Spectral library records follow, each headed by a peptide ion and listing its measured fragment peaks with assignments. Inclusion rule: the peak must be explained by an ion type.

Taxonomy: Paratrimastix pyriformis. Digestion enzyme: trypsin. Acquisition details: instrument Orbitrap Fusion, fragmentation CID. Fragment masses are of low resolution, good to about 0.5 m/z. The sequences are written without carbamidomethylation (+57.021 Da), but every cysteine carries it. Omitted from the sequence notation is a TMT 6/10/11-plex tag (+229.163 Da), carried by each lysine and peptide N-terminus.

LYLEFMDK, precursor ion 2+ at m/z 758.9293
315.33[106] [a1]
343.30[257] [b1]
359.26[20] [y1-NH3]
376.30[727] [y1]
377.21[35] [y1 isotope]
478.32[68] [a2]
491.35[136] [y2]
506.33[370] [b2]
507.47[17] [b2 isotope]
591.40[51] [a3]
619.31[261] [b3]
620.37[28] [b3 isotope]
622.29[203] [y3]
720.48[47] [a4]
748.40[439] [b4]
749.78[175] [precursor-H2O++]
769.39[373] [y4]
770.56[20] [y4 isotope]
880.43[69] [y5-H2O]
895.57[195] [b5]
898.41[305] [y5]
899.57[25] [y5 isotope]
1011.69[361] [y6]
1026.63[135] [b6]
1141.77[999] [b7]
1174.70[490] [y7]
1175.53[66] [y7 isotope]
ID confidence: 99%

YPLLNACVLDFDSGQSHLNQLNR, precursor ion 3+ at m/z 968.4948
365.21[237] [a1]
393.23[333] [b1]
447.96[236] [y7++]
603.32[568] [b3]
627.27[788] [y11++]
644.32[999] [y5]
716.53[381] [b4]
757.41[793] [y6]
806.92[469] [y14-H2O++]
830.49[390] [b5]
872.29[337] [y15++]
894.54[538] [y7]
901.59[556] [b6]
981.57[509] [y8]
1061.46[504] [b7]
1074.47[566] [b17++]
1160.60[276] [b8]
1166.66[253] [y10]
1253.69[288] [y11]
1256.46[864] [y22++]
1368.82[255] [y12]
1369.84[240] [y12 isotope]
1388.81[487] [b10]
1515.89[240] [y13]
1743.92[312] [y15]
ID confidence: 99%

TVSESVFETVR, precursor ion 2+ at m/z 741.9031
303.29[46] [a1]
331.35[169] [b1]
358.17[65] [y3-NH3]
375.20[199] [y3]
376.19[49] [y3 isotope]
402.29[41] [a2]
430.36[137] [b2]
504.31[68] [y4]
517.33[96] [b3]
618.48[45] [a4]
628.34[57] [b4-H2O]
634.30[33] [y5-NH3]
646.31[254] [b4]
647.33[40] [b4 isotope]
651.44[77] [y5]
715.46[52] [b5-H2O]
733.02[999] [precursor-H2O++]
750.41[59] [y6]
814.40[123] [b6-H2O]
832.50[427] [b6]
837.51[305] [y7]
966.59[119] [y8]
979.70[252] [b7]
1053.53[436] [y9]
1108.56[373] [b8]
1109.45[49] [b8 isotope]
1152.67[336] [y10]
1191.67[95] [b9-H2O]
1209.77[138] [b9]
1290.72[135] [b10-H2O]
1308.89[69] [b10]
ID confidence: 99%